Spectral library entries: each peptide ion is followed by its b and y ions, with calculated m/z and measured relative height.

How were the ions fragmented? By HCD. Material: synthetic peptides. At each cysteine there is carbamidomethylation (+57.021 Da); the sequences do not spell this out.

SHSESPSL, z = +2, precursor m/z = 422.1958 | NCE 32
110.071 6 imm(H)
132.102 50 y1
219.134 12 y2
225.098 85 b2
264.606 2 b5^2
312.130 23 b3
313.132 6 b6^2
316.187 10 y3
356.648 2 b7^2
441.173 27 b4
528.205 100 b5
625.258 4 b6
712.290 10 b7

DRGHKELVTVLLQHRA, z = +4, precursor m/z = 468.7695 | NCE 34
192.111 8 y3^2
233.611 2 b4^2
246.156 11 y2
256.140 3 y4^2
272.135 3 b2
297.659 29 b5^2
312.682 16 y5^2
313.191 6 y8^3
329.157 3 b3
346.189 5 b9^3
362.180 26 b6^2
369.224 14 y6^2
379.212 3 b10^3
383.215 59 y3
418.722 14 b7^2
466.216 31 b4
468.257 24 b8^2
497.288 3 b13^3
511.274 100 y4
518.780 60 b9^2
568.315 60 b10^2
594.311 6 b5
624.358 61 y5
624.857 18 b11^2
639.880 4 y11^2
681.399 2 b12^2
723.353 4 b6
737.442 23 y6
836.510 5 y7
935.506 2 b8
937.558 5 y8

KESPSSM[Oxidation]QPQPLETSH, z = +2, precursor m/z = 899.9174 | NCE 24
156.077 57 y1
243.109 33 y2
258.145 4 b2
344.156 43 y3
345.177 23 b3
473.199 20 y4
529.262 5 b5
558.753 1 b10^2
586.283 2 y5
607.280 1 b11^2
616.294 4 b6
663.822 2 b12^2
683.336 61 y6
727.833 19 y13^2
728.343 11 b13^2
763.329 8 b7
771.349 34 y14^2
778.867 4 b14^2
811.394 2 y7
822.383 6 b15^2
835.870 8 y15^2
891.388 100 b8
908.447 39 y8
988.440 3 b9
1036.506 3 y9
1116.499 26 b10
1183.541 2 y10
1270.573 1 y11
1326.636 2 b12

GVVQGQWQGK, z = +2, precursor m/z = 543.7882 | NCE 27
147.113 2 y1
157.097 21 b2
204.134 18 y2
256.166 20 b3
332.193 8 y3
384.224 5 b4
416.209 14 y7^2
441.246 2 b5
465.743 42 y8^2
515.277 1 y9^2
518.272 14 y4
569.304 2 b6
646.331 7 y5
703.352 100 y6
755.383 3 b7
831.411 56 y7
883.442 4 b8
930.479 30 y8
940.464 1 b9